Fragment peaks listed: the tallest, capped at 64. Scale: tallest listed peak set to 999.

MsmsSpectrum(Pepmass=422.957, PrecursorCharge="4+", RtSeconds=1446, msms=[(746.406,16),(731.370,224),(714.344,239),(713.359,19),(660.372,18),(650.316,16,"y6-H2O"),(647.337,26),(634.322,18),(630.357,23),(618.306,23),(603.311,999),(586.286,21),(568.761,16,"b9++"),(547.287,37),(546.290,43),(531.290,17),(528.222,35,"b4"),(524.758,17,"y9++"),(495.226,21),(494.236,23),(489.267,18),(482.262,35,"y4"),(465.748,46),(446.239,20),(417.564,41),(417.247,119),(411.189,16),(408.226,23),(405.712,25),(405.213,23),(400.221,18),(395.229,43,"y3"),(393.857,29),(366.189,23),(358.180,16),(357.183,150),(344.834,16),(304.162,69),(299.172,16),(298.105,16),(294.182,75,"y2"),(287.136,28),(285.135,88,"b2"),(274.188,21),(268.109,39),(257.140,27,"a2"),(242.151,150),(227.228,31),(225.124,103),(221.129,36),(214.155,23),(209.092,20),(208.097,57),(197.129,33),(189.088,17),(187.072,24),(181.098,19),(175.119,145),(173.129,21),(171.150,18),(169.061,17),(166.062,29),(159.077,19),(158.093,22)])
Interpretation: FHNEIHKN[Deamidated]DASTFK - 0.80 / another sequence or form - 0.20

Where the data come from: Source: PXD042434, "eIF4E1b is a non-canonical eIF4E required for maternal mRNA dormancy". Derived from Danio rerio. The peptides result from digestion with trypsin. Fragmentation | HCD.